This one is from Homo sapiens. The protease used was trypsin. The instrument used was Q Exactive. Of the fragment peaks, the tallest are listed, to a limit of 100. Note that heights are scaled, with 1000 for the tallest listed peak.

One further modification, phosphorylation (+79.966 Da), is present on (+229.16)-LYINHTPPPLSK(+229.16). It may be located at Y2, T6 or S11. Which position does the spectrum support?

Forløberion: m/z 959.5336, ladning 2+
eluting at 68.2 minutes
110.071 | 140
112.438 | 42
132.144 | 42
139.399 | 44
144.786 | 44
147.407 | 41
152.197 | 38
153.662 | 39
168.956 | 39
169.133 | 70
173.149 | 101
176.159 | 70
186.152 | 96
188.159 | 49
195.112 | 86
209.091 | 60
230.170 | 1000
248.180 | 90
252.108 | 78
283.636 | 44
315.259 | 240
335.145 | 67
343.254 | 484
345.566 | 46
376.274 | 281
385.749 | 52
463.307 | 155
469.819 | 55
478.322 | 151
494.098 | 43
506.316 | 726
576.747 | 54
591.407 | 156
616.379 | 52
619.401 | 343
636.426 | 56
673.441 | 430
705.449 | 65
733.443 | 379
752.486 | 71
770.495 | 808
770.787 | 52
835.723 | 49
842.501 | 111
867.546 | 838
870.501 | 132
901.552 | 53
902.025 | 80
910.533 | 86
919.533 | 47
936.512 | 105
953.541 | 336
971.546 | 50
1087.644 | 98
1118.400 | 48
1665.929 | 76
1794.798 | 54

Putting the modification on T6 matches b2 at 506.316, b3 at 619.401 and b4 at 733.443; putting it on Y2 does not. T6 accounts for y4 at 673.441, y5 at 770.495 and y6 at 867.546, which S11 cannot do. Modified at T6: (+229.16)-LYINHT(+79.97)PPPLSK(+229.16).

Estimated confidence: very high
Peak identities:
376.274: y1
463.307: y2
673.441: y4
770.495: y5
867.546: y6
343.254: b1
506.316: b2
619.401: b3
733.443: b4
870.501: b5
752.486: y5-18
1087.644: y8-98
953.541: b6-98
315.259: a1
478.322: a2
591.407: a3
705.449: a4
842.501: a5
195.112: internal PP
252.108: internal NH
110.071: Imm-H
230.170: whole tag